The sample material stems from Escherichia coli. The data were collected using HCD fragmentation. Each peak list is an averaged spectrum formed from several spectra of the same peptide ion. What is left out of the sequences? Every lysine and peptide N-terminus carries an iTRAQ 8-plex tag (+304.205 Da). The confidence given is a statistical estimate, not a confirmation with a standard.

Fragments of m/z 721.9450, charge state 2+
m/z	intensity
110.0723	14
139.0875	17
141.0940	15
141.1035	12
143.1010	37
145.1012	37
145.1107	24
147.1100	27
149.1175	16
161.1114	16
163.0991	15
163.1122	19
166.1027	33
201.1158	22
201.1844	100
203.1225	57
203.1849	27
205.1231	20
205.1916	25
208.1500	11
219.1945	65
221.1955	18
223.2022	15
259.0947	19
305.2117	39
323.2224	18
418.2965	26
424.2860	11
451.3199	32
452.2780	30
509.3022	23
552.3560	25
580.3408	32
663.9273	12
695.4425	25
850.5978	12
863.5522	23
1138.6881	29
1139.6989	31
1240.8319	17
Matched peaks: 305.2117 intact tag | 424.2860 a1 | 451.3199 y1 | 452.2780 b1 | 509.3022 b2 | 580.3408 b3 | 863.5522 y5
Interpretation: FGAPTITK
Estimated probability: 99%
Formula: C53[13C]14H111N15[15N]2O17; Share of listed intensity explained: 18%; Bonds covered: 4 of 7; Protein match: Chaperonin GroEL (groEL, P0A6F5); Species: Escherichia coli; Residues whose order the peaks leave open: P4-T7